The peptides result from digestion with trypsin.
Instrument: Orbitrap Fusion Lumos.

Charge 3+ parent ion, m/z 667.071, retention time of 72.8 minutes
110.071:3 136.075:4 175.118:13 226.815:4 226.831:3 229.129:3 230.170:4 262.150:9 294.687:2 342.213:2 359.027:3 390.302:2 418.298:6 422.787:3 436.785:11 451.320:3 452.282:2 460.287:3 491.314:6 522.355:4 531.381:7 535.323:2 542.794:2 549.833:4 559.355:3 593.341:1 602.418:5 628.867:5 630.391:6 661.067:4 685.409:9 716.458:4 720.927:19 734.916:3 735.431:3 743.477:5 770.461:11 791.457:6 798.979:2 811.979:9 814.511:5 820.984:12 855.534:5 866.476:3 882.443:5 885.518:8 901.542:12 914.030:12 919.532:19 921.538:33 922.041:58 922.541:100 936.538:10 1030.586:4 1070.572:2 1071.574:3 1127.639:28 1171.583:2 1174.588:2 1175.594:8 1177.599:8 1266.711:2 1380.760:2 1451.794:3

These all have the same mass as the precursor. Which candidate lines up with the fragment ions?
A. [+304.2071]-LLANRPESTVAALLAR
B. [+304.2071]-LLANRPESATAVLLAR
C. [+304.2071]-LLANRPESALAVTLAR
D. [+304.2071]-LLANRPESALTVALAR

Selected: C, [+304.2071]-LLANRPESALAVTLAR.

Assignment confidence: 99%
Peak labels: y11 = 1127.639 | b11++ = 720.927 | y1 = 175.118 | y9 = 901.542 | b13++ = 820.984 | b12++ = 770.461 | b5++ = 436.785 | b13-H2O++ = 811.979 | b10++ = 685.409 | b2 = 531.381 | b1 = 418.298 | y15++ = 791.457 | y6 = 630.391 | b5-NH3 = 855.534 | b3 = 602.418 | y7 = 743.477 | b9++ = 628.867 | y8 = 814.511 | p-H2O+++ = 661.067 | b4 = 716.458 | b7++ = 549.833 | y10 = 1030.586 | y14++ = 734.916 | y2-NH3 = 229.129 | y4 = 460.287 | y5 = 559.355 | y14-NH3 = 1451.794 | y13-NH3 = 1380.760 | y3-NH3 = 342.213 | y12-NH3 = 1266.711 | a1 = 390.302